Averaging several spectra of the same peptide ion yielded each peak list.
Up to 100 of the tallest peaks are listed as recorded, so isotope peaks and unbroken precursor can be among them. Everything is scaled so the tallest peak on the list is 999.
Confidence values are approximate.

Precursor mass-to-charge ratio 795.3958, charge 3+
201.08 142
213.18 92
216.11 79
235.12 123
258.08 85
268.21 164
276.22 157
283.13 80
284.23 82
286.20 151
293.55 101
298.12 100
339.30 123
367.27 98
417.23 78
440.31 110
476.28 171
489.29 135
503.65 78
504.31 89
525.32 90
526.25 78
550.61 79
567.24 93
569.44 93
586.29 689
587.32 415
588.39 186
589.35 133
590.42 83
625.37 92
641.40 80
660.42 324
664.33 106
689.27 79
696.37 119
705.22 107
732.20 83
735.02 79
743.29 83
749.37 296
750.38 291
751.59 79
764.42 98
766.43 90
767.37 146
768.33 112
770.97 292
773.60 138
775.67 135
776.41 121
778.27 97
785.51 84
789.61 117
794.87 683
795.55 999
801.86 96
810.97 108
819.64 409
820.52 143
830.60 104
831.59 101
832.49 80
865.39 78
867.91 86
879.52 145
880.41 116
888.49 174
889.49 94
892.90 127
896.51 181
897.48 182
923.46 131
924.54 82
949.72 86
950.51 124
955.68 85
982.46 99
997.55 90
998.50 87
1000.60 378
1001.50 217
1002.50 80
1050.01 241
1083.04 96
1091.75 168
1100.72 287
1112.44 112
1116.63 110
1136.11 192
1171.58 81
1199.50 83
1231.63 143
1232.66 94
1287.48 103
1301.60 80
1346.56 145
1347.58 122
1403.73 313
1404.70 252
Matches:
  IATVTNFPHGN(deam)DDIDIALAETR [secure, 99%]
Mods: deamidation on N11
Monoisotopic mass: 2383.1656 Da
Backbone bonds with an ion: 16 of 21
Residues whose order the peaks leave open: T5-N6, G10-N11, D13-I14, A19-E20, T21-R22
Explained peaks:
m/z 276.22: y2
m/z 476.28: y4
m/z 589.35: y5
m/z 660.42: y6
m/z 773.60: y7
m/z 888.49: y8
m/z 1116.63: y10
m/z 1231.63: y11
m/z 1403.73: y13
m/z 770.97: y14 2+
m/z 819.64: y15 2+
m/z 892.90: y16 2+
m/z 1000.60: y18 2+
m/z 1050.01: y19 2+
m/z 1100.72: y20 2+
m/z 1136.11: y21 2+
m/z 286.20: b3
m/z 268.21: b3-H2O
m/z 367.27: b4-H2O
m/z 789.61: prec-H2O 3+
m/z 889.49: y8 M+1
m/z 1232.66: y11 M+1
m/z 1404.70: y13 M+1

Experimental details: Organism(s): Escherichia coli. MS2 fragmentation method: HCD. Low-resolution MS/MS; allow 0.5 m/z on fragment masses.